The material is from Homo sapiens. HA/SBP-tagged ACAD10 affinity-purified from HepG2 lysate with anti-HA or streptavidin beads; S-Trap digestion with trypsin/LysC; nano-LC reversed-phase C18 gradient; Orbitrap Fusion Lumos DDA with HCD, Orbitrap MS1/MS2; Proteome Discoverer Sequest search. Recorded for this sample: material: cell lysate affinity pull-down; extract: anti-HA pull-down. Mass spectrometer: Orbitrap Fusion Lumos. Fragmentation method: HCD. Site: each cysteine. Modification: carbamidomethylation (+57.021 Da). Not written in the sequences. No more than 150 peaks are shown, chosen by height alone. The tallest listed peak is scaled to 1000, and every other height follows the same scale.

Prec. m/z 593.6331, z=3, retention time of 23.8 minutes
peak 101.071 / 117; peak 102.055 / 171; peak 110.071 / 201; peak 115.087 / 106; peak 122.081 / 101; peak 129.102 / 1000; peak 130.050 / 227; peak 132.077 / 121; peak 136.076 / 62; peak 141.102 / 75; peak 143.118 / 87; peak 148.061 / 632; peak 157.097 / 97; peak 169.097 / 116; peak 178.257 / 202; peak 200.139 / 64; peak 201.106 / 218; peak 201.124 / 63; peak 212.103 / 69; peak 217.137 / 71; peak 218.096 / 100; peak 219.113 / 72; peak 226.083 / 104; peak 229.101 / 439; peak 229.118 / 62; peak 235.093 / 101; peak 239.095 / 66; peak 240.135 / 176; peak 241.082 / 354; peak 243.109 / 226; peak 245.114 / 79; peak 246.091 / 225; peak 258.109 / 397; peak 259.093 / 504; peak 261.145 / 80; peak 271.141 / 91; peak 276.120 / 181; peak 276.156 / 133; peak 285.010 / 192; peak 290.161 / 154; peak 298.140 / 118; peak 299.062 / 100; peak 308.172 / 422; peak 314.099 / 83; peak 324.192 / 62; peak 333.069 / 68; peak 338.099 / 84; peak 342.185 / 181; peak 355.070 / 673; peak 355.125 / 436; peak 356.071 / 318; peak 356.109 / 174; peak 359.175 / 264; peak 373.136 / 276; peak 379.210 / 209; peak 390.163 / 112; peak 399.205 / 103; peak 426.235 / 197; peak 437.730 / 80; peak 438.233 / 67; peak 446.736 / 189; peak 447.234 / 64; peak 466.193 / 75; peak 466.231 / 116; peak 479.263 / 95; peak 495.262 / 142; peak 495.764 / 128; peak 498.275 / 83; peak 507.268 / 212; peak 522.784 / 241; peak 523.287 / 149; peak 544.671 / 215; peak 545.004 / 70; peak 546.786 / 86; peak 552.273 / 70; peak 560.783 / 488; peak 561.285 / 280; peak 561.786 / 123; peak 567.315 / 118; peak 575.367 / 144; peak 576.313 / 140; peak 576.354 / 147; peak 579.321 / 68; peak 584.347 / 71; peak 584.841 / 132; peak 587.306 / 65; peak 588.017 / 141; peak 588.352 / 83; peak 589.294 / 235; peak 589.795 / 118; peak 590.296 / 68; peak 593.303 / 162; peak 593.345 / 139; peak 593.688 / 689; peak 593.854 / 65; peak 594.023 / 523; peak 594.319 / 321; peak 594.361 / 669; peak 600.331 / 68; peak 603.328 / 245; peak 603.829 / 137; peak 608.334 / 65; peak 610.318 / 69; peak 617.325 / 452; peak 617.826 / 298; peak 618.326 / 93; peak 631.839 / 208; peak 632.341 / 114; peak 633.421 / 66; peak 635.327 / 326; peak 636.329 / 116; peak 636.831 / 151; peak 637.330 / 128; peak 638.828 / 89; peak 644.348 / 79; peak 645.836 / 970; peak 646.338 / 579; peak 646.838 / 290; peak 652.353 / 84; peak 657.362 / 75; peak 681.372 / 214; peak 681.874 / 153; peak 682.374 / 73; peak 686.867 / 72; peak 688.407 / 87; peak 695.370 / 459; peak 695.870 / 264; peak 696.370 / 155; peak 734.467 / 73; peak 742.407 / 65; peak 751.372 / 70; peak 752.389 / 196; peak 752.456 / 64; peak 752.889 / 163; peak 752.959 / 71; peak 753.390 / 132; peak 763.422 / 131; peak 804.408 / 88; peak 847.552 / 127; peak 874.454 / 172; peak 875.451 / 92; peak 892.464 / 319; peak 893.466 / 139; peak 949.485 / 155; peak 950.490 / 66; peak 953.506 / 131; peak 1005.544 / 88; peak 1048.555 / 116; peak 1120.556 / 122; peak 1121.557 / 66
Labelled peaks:
Q immonium	101.071
E immonium	102.055
H immonium	110.071
int(GV-28)	129.102
y_1-18	130.050
a_2	143.118
y_1	148.061
int(GV)	157.097
int(PM-28)	201.106
int(PM)	229.101
int(NQ)	243.109
y_2-18	258.109
y_2-17	259.093
int(GVN)	271.141
y_2	276.120
b_3-18	290.161
b_3	308.172
int(PMI)	342.185
y_3-17	373.136
b_4	379.210
y_3	390.163
int(PMIG)	399.205
b_8-18^2	437.730
b_8-18^2 13C	438.233
b_8^2	446.736
b_8^2 13C	447.234
b_9^2	495.262
b_9^2 13C	495.764
int(PMIGV)	498.275
b_5	507.268
b_10-17^2	552.273
b_10^2	560.783
b_10^2 13C	561.285
b_10^2 13C2	561.786
b_11^2	617.325
b_11^2 13C	617.826
b_11^2 13C2	618.326
b_6	635.327
b_6 13C	636.329
b_12-18^2	636.831
b_12-18^2 13C	637.330
b_12^2	645.836
b_12^2 13C	646.338
b_12^2 13C2	646.838
b_13^2	695.370
b_13^2 13C	695.870
b_13^2 13C2	696.370
b_14^2	752.389
b_14^2 13C	752.889
b_14^2 13C2	753.390
b_7	763.422
b_8-18	874.454
b_8-18 13C	875.451
b_8	892.464
b_8 13C	893.466
b_10	1120.556
b_10 13C	1121.557
Best match: GIHAQQKEPMIGVNQE - confident, 99%
Monoisotopic mass: 1777.8781 Da
Backbone bonds with an ion: 13 of 15
Order not shown by the fragments: G1-H3